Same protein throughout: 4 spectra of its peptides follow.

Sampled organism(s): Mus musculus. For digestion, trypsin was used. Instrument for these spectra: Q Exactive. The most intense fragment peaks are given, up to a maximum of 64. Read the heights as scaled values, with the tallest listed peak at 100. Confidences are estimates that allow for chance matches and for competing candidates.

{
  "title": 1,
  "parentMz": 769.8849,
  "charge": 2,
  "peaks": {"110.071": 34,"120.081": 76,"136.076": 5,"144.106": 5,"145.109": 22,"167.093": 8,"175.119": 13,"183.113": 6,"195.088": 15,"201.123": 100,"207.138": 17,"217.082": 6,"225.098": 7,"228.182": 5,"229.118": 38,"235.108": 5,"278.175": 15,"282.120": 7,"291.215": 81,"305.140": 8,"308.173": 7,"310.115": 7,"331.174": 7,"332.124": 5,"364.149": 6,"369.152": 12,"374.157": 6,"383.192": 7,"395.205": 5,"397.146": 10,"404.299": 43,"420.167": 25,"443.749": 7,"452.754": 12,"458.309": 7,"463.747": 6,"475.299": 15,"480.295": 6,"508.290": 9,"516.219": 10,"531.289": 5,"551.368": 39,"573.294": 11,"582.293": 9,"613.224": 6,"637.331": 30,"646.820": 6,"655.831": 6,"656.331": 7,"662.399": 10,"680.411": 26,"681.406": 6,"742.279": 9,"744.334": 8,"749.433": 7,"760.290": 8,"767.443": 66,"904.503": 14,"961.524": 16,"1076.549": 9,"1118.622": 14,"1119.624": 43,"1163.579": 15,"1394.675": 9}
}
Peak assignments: 110.07 imm(H), 120.08 imm(F), 145.11 whole tag, 167.09 internal-GH-CO, 195.09 internal-GH, 201.12 a2, 217.08 internal-SE, 225.10 internal-HS, 229.12 b2, 235.11 internal-FS, 282.12 internal-GHS, 291.22 y1, 310.12 internal-DGH, 364.15 internal-SEF, 397.15 internal-SDGH, 404.30 y2, 443.75 y6-H2O++, 452.75 y6++, 551.37 y3, 573.29 y9-H2O++, 582.29 y9++, 646.82 y10-H2O++, 655.83 y10++, 656.33 y10++ iso1, 662.40 y4-H2O, 680.41 y4, 749.43 y5-H2O, 767.44 y5, 904.50 y6, 961.52 y7, 1076.55 y8, 1163.58 y9
Rank 1: DLFSDGHSEFLK[+144.1021] - very high, 99%

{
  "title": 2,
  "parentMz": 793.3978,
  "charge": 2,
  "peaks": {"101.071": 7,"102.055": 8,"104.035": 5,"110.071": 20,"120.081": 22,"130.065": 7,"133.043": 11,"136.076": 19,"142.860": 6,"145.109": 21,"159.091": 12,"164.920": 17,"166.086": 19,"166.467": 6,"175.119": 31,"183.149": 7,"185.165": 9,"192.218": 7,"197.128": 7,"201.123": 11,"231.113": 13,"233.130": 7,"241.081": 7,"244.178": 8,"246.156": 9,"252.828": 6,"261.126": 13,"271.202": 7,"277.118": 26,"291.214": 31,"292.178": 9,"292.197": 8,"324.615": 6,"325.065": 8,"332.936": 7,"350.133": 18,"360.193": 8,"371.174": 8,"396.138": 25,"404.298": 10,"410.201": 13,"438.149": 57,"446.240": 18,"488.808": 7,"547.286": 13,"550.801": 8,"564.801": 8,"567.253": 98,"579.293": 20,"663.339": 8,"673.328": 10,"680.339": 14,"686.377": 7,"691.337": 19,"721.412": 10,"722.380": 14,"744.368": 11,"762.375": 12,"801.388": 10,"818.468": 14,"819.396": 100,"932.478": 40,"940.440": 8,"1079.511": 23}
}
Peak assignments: 102.06 imm(E), 120.08 imm(F), 145.11 whole tag, 166.09 y1, 244.18 b1, 277.12 y2-H2O, 360.19 internal-M[+15.9949]LV, 446.24 b3, 547.29 b4, 663.34 a6, 673.33 b6-H2O, 691.34 b6, 744.37 b7-H2O, 762.38 b7, 801.39 b8-H2O, 819.40 b8, 932.48 b9, 1079.51 b10
Rank 1: [+144.1021]-VSDTGSAGLM[+15.9949]LVEF - very high, 99%

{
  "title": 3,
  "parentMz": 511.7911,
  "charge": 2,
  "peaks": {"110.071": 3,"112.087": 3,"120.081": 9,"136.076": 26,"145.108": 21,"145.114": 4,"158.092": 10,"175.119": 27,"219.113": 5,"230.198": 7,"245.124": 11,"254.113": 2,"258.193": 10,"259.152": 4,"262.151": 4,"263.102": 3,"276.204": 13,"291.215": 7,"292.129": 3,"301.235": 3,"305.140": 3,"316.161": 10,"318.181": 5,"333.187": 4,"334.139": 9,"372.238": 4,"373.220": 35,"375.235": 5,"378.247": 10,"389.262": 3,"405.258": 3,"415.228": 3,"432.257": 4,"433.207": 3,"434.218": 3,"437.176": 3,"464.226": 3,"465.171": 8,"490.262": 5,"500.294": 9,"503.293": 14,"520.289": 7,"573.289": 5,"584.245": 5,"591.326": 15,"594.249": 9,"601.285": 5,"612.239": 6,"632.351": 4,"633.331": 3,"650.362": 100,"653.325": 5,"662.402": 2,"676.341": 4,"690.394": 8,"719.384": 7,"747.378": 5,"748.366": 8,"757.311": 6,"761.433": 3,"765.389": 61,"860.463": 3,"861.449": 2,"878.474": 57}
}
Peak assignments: 112.09 imm(R-NH3), 120.08 imm(F), 145.11 whole tag, 158.09 y1-NH3, 175.12 y1, 219.11 internal-FA, 230.20 a1, 245.12 y2-NH3, 258.19 b1, 262.15 y2, 263.10 internal-N[+0.9840]F, 316.16 y3-NH3, 318.18 internal-FAV, 333.19 y3, 334.14 internal-N[+0.9840]FA, 373.22 b2, 415.23 y4-NH3, 432.26 y4, 433.21 internal-N[+0.9840]FAV, 503.29 y5, 520.29 b3, 591.33 b4, 632.35 y6-H2O, 633.33 y6-NH3, 650.36 y6, 662.40 a5, 690.39 b5, 747.38 y7-H2O, 748.37 y7-NH3, 761.43 b6, 765.39 y7
Rank 1: [+144.1021]-LN[+0.9840]FAVASR - very high, 99%

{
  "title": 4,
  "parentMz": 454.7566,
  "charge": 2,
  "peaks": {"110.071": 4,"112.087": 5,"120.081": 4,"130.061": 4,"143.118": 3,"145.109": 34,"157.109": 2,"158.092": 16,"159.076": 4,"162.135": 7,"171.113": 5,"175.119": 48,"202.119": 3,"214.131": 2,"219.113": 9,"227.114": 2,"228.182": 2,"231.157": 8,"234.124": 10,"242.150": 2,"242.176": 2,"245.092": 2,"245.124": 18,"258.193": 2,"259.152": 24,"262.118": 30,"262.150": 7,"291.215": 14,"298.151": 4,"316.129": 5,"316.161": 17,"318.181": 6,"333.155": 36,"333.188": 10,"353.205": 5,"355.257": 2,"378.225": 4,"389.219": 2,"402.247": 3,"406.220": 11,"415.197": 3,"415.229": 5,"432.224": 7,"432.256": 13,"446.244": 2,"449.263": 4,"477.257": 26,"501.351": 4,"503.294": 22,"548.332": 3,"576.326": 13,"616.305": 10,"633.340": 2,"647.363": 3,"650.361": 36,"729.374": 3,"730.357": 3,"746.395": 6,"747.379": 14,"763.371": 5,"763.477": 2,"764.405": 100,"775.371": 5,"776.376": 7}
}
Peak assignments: 112.09 imm(R-NH3), 120.08 imm(F), 143.12 internal-AV-CO, 145.11 whole tag, 157.11 y1-H2O, 158.09 y1-NH3, 159.08 internal-AS, 171.11 internal-AV, 175.12 y1, 219.11 internal-FA, 231.16 a1, 242.15 internal-AVA, 245.12 y2-NH3, 259.15 b1, 262.15 y2, 316.16 y3-NH3, 318.18 internal-FAV, 333.19 y3, 378.23 a2, 389.22 internal-FAVA, 406.22 b2, 415.23 y4-NH3, 432.26 y4, 446.24 precursor-NH3++, 449.26 a3, 477.26 b3, 503.29 y5, 548.33 a4, 576.33 b4, 633.34 y6-NH3, 647.36 b5, 650.36 y6
Rank 1: [+144.1021]-NFAVASR - very high, 99%

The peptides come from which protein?
Protein disulfide-isomerase A3 (Pdia3, P27773).

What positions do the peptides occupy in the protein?
VSDTGSAGLMLVEF (39-52), DLFSDGHSEFLK (162-173), LNFAVASR (297-304), NFAVASR (298-304).

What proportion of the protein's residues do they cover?
7% of the sequence (34 out of 505 residues).